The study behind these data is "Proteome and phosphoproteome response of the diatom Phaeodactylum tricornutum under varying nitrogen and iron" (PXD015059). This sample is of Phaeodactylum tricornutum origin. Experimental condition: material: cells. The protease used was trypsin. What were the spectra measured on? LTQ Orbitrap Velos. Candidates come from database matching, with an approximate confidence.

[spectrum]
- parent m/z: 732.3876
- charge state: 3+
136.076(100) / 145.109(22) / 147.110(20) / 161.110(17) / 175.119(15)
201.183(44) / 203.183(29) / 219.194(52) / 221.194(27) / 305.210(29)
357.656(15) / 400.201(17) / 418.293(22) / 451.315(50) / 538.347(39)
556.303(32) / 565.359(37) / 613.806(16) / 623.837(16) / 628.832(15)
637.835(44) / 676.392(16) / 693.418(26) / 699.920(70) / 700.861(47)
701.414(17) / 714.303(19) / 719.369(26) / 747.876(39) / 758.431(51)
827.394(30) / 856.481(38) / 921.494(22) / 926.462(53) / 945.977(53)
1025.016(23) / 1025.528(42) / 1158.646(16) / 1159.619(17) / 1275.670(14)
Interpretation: [iTRAQ8plex]-M[Oxidation]M[Oxidation]DIVVNSLYQNK[iTRAQ8plex]
Estimated confidence: 99%
Elemental formula: C81[13C]14H159N23[15N]2O29S2; Mass error: -8.1 ppm; Bonds covered: 8 of 12; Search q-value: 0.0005; From protein: Heat shock protein 90 (PTTT1_LOCUS36965, A0A8J9SS28); Location: 19-31; Species: Phaeodactylum tricornutum; Measured neutral mass: 2194.141 Da; Order not fixed by the main ion series: M1-D3, N7-L9
Identified fragments:
- immonium Y, 136.076
- cleaved tag, 305.210
- y1, 451.315
- y2, 565.359
- y3-NH3, 676.392
- y3, 693.418
- b3, 714.303
- b4, 827.394
- y4, 856.481
- b5, 926.462
- b6, 1025.528